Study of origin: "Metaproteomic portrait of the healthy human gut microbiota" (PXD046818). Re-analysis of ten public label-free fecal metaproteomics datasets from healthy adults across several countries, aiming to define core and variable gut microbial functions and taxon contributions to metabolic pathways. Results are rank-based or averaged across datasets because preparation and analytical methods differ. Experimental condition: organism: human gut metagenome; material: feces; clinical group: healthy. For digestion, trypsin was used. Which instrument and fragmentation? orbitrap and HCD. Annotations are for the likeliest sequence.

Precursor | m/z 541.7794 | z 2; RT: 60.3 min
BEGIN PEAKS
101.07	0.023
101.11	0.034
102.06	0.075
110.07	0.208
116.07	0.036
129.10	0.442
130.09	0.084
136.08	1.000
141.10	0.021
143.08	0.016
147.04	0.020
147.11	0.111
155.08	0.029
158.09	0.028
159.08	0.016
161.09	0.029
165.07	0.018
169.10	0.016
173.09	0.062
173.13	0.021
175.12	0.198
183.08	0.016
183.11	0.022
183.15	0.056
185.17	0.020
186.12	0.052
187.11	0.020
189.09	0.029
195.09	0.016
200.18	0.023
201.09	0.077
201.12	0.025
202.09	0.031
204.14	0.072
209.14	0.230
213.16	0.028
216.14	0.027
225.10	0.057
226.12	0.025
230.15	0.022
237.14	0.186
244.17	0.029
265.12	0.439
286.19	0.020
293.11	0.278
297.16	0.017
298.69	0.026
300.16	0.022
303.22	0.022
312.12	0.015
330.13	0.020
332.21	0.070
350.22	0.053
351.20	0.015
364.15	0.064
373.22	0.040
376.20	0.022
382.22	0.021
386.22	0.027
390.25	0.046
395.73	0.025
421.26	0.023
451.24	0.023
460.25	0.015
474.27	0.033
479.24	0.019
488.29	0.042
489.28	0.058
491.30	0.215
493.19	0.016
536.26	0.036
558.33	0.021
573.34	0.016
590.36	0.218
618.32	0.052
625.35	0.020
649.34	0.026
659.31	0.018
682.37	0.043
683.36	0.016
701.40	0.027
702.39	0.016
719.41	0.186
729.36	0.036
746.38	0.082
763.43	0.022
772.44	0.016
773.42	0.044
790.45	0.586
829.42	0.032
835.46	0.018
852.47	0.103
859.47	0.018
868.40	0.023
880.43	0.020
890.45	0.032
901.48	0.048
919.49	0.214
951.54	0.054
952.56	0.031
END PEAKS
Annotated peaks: 136.08: immonium Y, 790.45: y_7, 265.12: a_2, 293.11: b_2, 590.36: y_5, 491.30: y_4, 919.49: y_8, 175.12: y_1, 719.41: y_6, 201.09: internal EA, 102.06: immonium E, 364.15: b_3, 173.09: internal EA-CO, 901.48: y_8-H2O, 390.25: y_3, 773.42: y_7-NH3, 373.22: y_3-NH3, 101.11: immonium K, 474.27: y_4-NH3, 161.09: internal TS-CO, 189.09: internal TS, 158.09: y_1-NH3, 216.14: internal SK, 701.40: y_6-H2O, 201.12: internal VT, 395.73: y_7 2+, 451.24: y_8-H2O 2+, 183.11: internal VT-H2O, 300.16: internal AEV, 303.22: y_2, 173.13: internal VT-CO, 286.19: y_2-NH3, 330.13: internal EAE, 183.08: internal EA-H2O, 493.19: b_4, 772.44: y_7-H2O, 573.34: y_5-NH3, 312.12: internal EAE-H2O, 460.25: y_8 2+, 351.20: y_6-H2O 2+
Assignment: YEAEVTSKR
Confidence: 99%
Competing matches: none
Formula: C46H75N13O17; Monoisotopic mass: 1081.5404 Da; Mass error: +3.6 ppm; Cleavages seen: 8 of 8; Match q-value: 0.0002; Stretches of unproven order: none